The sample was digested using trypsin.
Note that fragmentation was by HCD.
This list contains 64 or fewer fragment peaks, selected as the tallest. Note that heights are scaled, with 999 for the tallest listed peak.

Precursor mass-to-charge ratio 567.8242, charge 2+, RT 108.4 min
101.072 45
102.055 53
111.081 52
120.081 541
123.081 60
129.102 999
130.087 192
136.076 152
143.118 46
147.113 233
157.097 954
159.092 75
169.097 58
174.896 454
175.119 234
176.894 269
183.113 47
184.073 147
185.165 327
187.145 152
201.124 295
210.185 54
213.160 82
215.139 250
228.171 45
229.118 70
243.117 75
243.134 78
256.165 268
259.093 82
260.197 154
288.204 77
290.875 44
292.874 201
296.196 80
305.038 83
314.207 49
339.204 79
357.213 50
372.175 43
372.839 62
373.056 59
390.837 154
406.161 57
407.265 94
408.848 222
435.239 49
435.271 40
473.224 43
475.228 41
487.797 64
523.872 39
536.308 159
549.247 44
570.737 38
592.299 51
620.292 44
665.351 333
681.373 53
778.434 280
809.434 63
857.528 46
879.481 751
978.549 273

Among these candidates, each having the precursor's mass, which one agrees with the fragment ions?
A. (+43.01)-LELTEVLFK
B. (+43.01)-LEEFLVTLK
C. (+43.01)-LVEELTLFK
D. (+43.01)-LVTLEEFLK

Selected: D, (+43.01)-LVTLEEFLK.

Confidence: 0.99
Fragment assignments: E immonium = 102.055, F immonium = 120.081, a1+ = 129.102, y1-NH3+ = 130.087, y1+ = 147.113, b1+ = 157.097, internal-VT-H2O = 183.113, internal-TL-CO = 187.145, internal-VT = 201.124, internal-TL = 215.139, a2+ = 228.171, internal-LE = 243.134, b2+ = 256.165, internal-EE = 259.093, y2+ = 260.197, internal-VTL-H2O = 296.196, internal-VTL = 314.207, b3-H2O+ = 339.204, b3+ = 357.213, internal-LEE = 372.175, internal-EEF = 406.161, y3+ = 407.265, internal-TLEE = 473.224, y4+ = 536.308, y5+ = 665.351, y6+ = 778.434, y7+ = 879.481, y8+ = 978.549